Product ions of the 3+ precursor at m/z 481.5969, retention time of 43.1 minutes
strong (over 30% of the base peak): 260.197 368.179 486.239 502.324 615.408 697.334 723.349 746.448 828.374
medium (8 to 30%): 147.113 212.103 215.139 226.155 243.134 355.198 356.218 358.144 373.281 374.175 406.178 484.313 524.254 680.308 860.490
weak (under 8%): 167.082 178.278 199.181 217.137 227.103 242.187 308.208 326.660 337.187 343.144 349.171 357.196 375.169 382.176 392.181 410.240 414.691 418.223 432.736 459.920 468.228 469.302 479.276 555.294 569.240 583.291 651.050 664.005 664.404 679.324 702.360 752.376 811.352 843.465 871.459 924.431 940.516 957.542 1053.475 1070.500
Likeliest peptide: KPEMPNMLEILK
Probability correct: 0.99
Competing matches: none close
Modified residues: none | Elemental formula: C64H111N15O18S2 | Calculated monoisotopic mass: 1441.7673 Da | Error: +1.1 ppm | Explained intensity: 80% | Bonds covered: 10 of 11 | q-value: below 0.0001 | Source protein: Mitochondrial fission regulator 1 (MTFR1, Q15390) | Location: 232-243 | Species: Homo sapiens
Peaks accounted for: 697.334 is b6; 502.324 is y4; 615.408 is y5; 486.239 is b4; 260.197 is y2; 828.374 is b7; 746.448 is y6; 484.313 is y4-H2O; 373.281 is y3; 147.113 is y1; 243.134 is LE internal; 212.103 is PN internal; 355.198 is b3; 356.218 is LEI internal; 406.178 is b7-NH3++; 358.144 is PEM internal; 680.308 is b6-NH3; 215.139 is LE-CO internal; 860.490 is y7; 226.155 is b2; 374.175 is MLE internal; 227.103 is PE internal; 337.187 is b3-H2O; 924.431 is b8-NH3; 583.291 is b5; 242.187 is y2-H2O; 343.144 is MPN internal; 468.228 is b4-H2O; 957.542 is y8; 479.276 is y8++; 679.324 is b6-H2O; 1053.475 is b9-NH3; 1070.500 is b9; 349.171 is b6++; 569.240 is PEMPN internal; 469.302 is LEIL internal; 843.465 is y7-NH3; 940.516 is y8-NH3; 555.294 is a5; 308.208 is y5++; 811.352 is b7-NH3; 414.691 is b7++

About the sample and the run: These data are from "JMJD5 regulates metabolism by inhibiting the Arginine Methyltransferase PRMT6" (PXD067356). The study covers Homo sapiens and Mus musculus. The sample: genotype: JMJD5 wild type. The proteins were cleaved with trypsin. Spectra were recorded on Orbitrap Fusion Lumos using HCD fragmentation.